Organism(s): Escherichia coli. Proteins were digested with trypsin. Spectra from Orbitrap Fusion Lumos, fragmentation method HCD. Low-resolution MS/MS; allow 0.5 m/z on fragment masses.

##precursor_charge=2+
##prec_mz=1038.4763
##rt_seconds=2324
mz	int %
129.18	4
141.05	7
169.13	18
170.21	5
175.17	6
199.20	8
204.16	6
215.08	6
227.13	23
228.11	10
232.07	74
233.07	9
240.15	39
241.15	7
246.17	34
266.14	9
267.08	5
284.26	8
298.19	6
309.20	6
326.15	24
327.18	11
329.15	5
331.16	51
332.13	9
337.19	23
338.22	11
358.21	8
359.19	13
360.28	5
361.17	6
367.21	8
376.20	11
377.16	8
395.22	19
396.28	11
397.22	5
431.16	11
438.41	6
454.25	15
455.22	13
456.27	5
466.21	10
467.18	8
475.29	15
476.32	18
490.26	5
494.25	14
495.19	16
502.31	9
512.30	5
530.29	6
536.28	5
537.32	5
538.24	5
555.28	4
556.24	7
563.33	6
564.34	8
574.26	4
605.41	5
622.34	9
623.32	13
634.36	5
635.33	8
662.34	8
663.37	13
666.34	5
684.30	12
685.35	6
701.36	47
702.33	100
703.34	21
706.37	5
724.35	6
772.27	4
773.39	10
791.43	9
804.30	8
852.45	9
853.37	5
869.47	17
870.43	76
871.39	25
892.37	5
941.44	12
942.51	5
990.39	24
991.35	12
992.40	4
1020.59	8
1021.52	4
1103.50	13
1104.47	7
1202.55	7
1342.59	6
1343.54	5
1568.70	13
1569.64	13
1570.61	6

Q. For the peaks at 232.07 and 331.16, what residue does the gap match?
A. With a residue mass of 99.07, valine (V) matches the gap of 99.09.

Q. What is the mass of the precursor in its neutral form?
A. The calculation (m/z − 1.00728) × 2 returns 2074.938 Da.

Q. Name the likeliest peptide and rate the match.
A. AC(cam)VIPEGM(ox)VIGENAEEDAR
Confidence in the match: 0.99

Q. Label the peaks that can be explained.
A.
b2: 232.07
b3: 331.16
y2: 246.17
y9: 990.39
b15-H2O iso1: 1569.64
y10: 1103.50
b15-H2O: 1568.70
y9 iso1: 991.35
y7: 804.30
y10 iso1: 1104.47
y11: 1202.55
y3: 361.17
b2-NH3: 215.08
y1: 175.17
a2: 204.16
y4: 490.26